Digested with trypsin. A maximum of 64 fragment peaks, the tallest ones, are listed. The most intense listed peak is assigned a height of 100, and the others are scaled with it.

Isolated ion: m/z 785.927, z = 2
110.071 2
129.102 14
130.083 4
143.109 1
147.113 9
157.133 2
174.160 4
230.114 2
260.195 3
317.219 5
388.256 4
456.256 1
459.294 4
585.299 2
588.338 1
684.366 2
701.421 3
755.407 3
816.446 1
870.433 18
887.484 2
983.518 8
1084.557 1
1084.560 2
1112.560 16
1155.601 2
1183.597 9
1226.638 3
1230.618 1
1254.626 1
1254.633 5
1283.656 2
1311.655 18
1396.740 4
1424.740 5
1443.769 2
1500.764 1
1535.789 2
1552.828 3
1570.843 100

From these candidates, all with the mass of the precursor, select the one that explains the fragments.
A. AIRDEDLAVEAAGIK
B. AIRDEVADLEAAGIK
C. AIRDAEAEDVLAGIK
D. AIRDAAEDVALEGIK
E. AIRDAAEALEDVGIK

B; AIRDEVADLEAAGIK. b and y ions matched: 15 for A, 21 for B, 10 for C, 8 for D and 8 for E.

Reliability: 99%
What each peak is:
- 129.102: y(1)-H2O
- 147.113: y(1)
- 157.133: a(2)
- 260.195: y(2)
- 317.219: y(3)
- 388.256: y(4)
- 456.256: b(4)
- 459.294: y(5)
- 585.299: b(5)
- 588.338: y(6)
- 684.366: b(6)
- 701.421: y(7)
- 755.407: b(7)
- 816.446: y(8)
- 870.433: b(8)
- 887.484: y(9)
- 983.518: b(9)
- 1084.560: a(10)
- 1112.560: b(10)
- 1155.601: a(11)
- 1183.597: b(11)
- 1226.638: a(12)
- 1230.618: y(12)
- 1254.633: b(12)
- 1283.656: a(13)
- 1311.655: b(13)
- 1396.740: a(14)
- 1424.740: b(14)
- 1570.843: prec